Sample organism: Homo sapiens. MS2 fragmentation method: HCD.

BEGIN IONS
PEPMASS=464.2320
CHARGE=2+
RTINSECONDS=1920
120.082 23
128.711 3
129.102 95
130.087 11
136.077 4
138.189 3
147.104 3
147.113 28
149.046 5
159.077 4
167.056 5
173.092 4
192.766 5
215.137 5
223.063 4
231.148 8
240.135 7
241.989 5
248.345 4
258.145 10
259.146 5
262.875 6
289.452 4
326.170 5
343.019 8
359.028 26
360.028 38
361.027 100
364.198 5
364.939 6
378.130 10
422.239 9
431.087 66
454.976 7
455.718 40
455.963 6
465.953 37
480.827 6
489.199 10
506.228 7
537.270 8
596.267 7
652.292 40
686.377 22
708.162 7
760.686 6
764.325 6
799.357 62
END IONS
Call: KFDDFQK
Posterior probability: 90%
Competing matches: none close
Error: -0.4 ppm; Matched intensity: 46%; Order not shown by the fragments: F5-Q6
Fragment annotation: 120.082 Imm-F; 129.102 y1-H2O; 130.087 y1-NH3; 147.113 y1; 258.145 y2-NH3; 259.146 b2-NH3; 378.130 internal FDD; 422.239 y3; 455.718 parent-NH3 2+; 489.199 b4-NH3; 506.228 b4; 537.270 y4; 652.292 y5; 764.325 b6-NH3; 799.357 y6